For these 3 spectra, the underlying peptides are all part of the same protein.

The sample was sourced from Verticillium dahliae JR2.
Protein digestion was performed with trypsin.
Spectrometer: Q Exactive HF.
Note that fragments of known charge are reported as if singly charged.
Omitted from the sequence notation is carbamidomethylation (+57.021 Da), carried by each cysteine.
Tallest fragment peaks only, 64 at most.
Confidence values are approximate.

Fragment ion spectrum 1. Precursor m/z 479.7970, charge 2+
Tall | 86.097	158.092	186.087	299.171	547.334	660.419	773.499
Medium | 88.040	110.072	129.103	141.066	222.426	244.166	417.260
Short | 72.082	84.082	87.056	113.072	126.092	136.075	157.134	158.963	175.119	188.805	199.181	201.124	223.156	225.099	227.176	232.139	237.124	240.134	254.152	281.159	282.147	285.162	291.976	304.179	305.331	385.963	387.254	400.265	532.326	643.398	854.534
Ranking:
- NAILFRPK (98%)
Peak assignments: 660.42 is y5+, 158.09 is a2+, 186.09 is b2+, 86.10 is imm L/I, 547.33 is y4+, 299.17 is b3+, 773.50 is y6+, 129.10 is y1-H2O+, 244.17 is y2+, 417.26 is internal-LFR, 199.18 is internal-IL-CO, 400.27 is y3+, 84.08 is imm K-NH3, 387.25 is y6++, 227.18 is internal-IL, 87.06 is a1+, 643.40 is y5-NH3+, 281.16 is b3-H2O+, 282.15 is b3-NH3+

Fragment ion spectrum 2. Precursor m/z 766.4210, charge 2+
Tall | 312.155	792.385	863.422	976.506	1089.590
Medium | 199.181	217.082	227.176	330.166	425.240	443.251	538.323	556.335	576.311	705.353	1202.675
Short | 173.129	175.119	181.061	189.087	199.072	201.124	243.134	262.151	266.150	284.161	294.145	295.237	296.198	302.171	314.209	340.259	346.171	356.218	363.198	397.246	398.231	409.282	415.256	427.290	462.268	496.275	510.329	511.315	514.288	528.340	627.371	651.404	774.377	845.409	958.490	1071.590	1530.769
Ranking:
- ESIILIASENVTSR (99%)
Peak assignments: 863.42 is y8+, 976.51 is y9+, 1089.59 is y10+, 792.39 is y7+, 312.16 is b3-H2O+, 330.17 is b3+, 443.25 is b4+, 425.24 is b4-H2O+, 1202.68 is y11+, 538.32 is b5-H2O+, 227.18 is internal-II, 576.31 is y5+, 705.35 is y6+, 217.08 is b2+, 199.18 is internal-II-CO, 556.34 is b5+, 199.07 is b2-H2O+, 363.20 is y3+, 415.26 is a4+, 845.41 is y8-H2O+, 175.12 is y1+, 314.21 is internal-SII, 296.20 is internal-SII-H2O, 528.34 is a5+, 262.15 is y2+, 201.12 is internal-SI, 958.49 is y9-H2O+, 340.26 is internal-IIL, 427.29 is internal-SIIL, 173.13 is internal-SI-CO, 462.27 is y4+, 189.09 is a2+, 774.38 is y7-H2O+, 1071.59 is y10-H2O+, 651.40 is b6-H2O+, 346.17 is y3-NH3+, 302.17 is a3+

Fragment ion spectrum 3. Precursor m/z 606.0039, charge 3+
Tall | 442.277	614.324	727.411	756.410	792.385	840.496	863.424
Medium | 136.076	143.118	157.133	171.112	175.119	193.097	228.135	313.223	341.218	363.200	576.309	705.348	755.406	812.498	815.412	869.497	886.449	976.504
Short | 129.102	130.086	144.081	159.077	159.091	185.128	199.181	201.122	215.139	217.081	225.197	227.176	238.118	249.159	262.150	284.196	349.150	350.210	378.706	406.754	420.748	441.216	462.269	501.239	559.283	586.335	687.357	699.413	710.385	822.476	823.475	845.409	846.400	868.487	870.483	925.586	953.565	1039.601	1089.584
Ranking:
- QRESIILIASENVTSR (99%)
Peak assignments: 840.50 is b7+, 863.42 is y8+, 727.41 is b6+, 792.39 is y7+, 614.32 is b5+, 976.50 is y9+, 576.31 is y5+, 363.20 is y3+, 705.35 is y6+, 157.13 is internal-IA-CO, 175.12 is y1+, 812.50 is a7+, 501.24 is b4+, 420.75 is b7++, 953.57 is b8+, 462.27 is y4+, 262.15 is y2+, 199.18 is internal-II-CO, 846.40 is y8-NH3+, 699.41 is a6+, 845.41 is y8-H2O+, 185.13 is internal-IA, 227.18 is internal-II, 710.39 is b6-NH3+, 159.08 is internal-AS, 925.59 is a8+, 823.48 is b7-NH3+, 1089.58 is y10+, 217.08 is internal-ES, 822.48 is b7-H2O+, 201.12 is internal-SI, 559.28 is y5-NH3+

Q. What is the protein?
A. Serine hydroxymethyltransferase (BJF96_g4155, A0A2J8F664).

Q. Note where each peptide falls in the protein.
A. QRESIILIASENVTSR (40-55), ESIILIASENVTSR (42-55), NAILFRPK (185-192).

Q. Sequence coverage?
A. Coverage: 24 of 483 residues, 5%.